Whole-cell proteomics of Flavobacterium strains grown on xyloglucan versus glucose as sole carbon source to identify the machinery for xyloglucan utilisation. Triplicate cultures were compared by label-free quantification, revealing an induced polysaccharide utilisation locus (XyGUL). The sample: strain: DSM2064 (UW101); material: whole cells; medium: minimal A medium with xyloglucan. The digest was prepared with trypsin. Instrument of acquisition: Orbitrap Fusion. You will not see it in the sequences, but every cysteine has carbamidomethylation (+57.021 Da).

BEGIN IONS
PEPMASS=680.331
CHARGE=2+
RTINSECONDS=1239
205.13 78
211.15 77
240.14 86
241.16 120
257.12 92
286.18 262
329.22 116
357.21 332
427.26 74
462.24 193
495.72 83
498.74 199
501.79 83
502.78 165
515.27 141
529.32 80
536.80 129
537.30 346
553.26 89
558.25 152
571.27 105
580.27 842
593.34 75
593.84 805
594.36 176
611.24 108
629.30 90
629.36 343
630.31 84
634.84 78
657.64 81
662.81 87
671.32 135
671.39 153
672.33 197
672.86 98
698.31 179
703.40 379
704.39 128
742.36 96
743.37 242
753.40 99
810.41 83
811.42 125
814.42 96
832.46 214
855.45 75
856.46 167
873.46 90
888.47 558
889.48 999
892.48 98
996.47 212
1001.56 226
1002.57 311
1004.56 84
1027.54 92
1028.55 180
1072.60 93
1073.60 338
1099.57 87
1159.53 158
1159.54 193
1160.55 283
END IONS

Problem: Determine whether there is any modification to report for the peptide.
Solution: Modifications to report: none.

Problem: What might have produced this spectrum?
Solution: TVYGEGYKWEK
Conf.: 99%

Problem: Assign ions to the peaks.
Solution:
| m/z | ion |
|---|---|
| 462.24 | y3 |
| 498.74 | y8^2 |
| 571.27 | y9-H2O^2 |
| 580.27 | y9^2 |
| 671.32 | precursor-H2O^2 |
| 810.41 | y6 |
| 996.47 | y8 |
| 1159.54 | y9 |
Probable co-eluting peptide: TALALGQKEDALK (2+), giving b4 357.21, y6 703.40, y8 888.47, y9 1001.56, b10 1027.54, y10 1072.60